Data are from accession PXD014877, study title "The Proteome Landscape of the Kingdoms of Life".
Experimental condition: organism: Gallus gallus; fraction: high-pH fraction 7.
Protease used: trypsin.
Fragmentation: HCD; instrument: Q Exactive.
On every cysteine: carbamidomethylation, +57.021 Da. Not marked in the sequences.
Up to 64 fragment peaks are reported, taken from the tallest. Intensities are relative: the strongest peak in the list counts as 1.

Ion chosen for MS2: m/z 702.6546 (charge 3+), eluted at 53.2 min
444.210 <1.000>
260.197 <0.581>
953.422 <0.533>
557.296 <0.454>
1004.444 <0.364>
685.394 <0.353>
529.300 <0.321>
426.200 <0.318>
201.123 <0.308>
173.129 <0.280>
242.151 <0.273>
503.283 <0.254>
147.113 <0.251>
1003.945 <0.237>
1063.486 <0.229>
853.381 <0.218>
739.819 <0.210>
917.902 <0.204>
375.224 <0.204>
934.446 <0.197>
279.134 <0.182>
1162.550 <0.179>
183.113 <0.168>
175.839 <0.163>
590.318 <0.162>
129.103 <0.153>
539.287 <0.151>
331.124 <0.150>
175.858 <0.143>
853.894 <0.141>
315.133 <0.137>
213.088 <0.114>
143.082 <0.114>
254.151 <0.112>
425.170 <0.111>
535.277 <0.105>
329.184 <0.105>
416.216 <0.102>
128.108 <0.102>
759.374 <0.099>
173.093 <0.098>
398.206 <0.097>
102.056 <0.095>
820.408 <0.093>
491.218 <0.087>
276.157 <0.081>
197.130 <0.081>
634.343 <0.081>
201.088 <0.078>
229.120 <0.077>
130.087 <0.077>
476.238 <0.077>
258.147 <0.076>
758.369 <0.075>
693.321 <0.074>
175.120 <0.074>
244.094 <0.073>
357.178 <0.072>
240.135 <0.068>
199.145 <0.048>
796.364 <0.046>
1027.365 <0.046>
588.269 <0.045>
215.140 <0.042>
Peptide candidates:
#1 VTAENITEQREDEDEAQ[Deamidated]K (very strong, 98%)
Theoretical neutral mass: 2104.9397 Da
Precursor error: +1.1 ppm
Intensity explained: 34%
Bonds covered: 9 of 17
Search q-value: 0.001
Source protein: non-specific serine/threonine protein kinase (SLK, E1BQV7)
Protein's organism: Gallus gallus
Interpreted peaks: 102.056 (imm E) | 129.103 (y1-H2O) | 130.087 (y1-NH3) | 147.113 (y1) | 173.129 (a2) | 183.113 (b2-H2O) | 201.123 (b2) | 254.151 (b3-H2O) | 258.147 (y2-H2O) | 276.157 (y2) | 315.133 (internal-AEN) | 329.184 (y3-H2O) | 357.178 (internal-ENI) | 476.238 (y4) | 739.819 (y12 2+) | 796.364 (y13 2+) | 853.381 (y14 2+) | 917.902 (y15 2+) | 953.422 (y16 2+) | 1003.945 (y17 2+) | 1004.444 (y17 2+ M+1)